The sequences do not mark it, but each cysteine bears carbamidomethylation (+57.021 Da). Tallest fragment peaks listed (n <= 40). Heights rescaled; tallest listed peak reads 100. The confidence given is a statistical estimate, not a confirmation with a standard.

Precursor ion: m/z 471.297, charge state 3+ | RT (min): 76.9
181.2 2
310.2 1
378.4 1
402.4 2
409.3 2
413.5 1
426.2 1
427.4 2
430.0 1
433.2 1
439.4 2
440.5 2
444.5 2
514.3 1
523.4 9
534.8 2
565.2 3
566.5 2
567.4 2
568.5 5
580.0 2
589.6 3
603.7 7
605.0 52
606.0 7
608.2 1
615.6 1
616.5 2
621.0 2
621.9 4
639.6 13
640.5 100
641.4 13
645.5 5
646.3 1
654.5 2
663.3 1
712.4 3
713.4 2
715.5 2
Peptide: K(+4.03)AYELALYLR(+6.02)R(+6.02)
Certainty: near certain
Other possibilities: none in contention
Modified residues: a SILAC label on K1, a heavy SILAC label on R10 and a heavy SILAC label on R11
Formula: C53[13C]12H102[2H]4N18O16
Explained intensity: 62%
Bond coverage: 4 of 10
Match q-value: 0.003
Protein: Isoform IIb of Profilin-2 (PFN2, P35080-2)
Organism: Homo sapiens
Measured neutral mass: 1410.869 Da
What each peak is: 439.4: y3-NH3 | 523.4: y8^2 | 605.0: y9^2 | 616.5: b10^2 | 640.5: y10^2

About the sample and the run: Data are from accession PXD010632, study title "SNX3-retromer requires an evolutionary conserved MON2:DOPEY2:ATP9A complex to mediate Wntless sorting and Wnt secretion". The sample analysed here came from Homo sapiens. The sample: strain: RPE-1; material: cell lysate; extract: GFP nanotrap immunoprecipitation; silac channels: GFP (light), GFP-SNX3 (medium), GFP-SNX12 (heavy). Proteolysis was carried out with trypsin. Peptides were fragmented with CID and the spectra were recorded on LTQ Orbitrap Velos. Fragment tolerance: 0.5 m/z.